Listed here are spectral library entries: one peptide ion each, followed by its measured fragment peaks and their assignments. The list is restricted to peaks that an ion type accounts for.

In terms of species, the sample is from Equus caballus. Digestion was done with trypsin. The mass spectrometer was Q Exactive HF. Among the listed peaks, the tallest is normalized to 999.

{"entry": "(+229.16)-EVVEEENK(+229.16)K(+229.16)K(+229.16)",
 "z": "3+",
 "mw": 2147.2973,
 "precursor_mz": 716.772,
 "mz_array": [230.170,331.218,359.212,376.275,458.281,557.349,602.920,667.442,686.392,711.100,731.965,733.533,796.484,815.434,846.019,895.553,1058.528],
 "intensity_array": [999,74,260,275,138,101,106,77,83,101,82,58,62,90,90,136,55],
 "label": ["whole tag","a1","b1","y1","b2","b3","y4^2","y5^2","b4","precursor-NH3^3","y6^2","y2","y7^2","b5","y8^2","y9^2","b7"]}
Chance of being right: 99%

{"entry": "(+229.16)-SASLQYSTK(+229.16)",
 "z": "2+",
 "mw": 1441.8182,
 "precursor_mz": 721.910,
 "mz_array": [136.076,230.170,289.207,317.202,360.244,376.276,388.239,447.275,457.260,475.271,477.323,560.360,564.355,570.344,588.355,688.418,698.402,712.911,713.408,716.414,727.418,837.469,838.450,851.480,855.477,879.477,966.509,968.565,1049.547,1055.594,1067.557,1126.629],
 "intensity_array": [22,999,121,262,129,274,211,100,26,379,205,132,309,43,249,84,30,91,127,417,302,23,66,51,173,140,102,94,28,89,37,87],
 "label": ["immonium Y","whole tag","a1","b1","a2","y1","b2","a3","b3-H2O","b3","y2","a4","y3","b4-H2O","b4","a5","b5-H2O","precursor-H2O^2","precursor-NH3^2","b5","y4","y5-H2O","y5-NH3","a6","y5","b6","b7","y6","b8-H2O","y7","b8","y8"]}
Chance of being right: 99%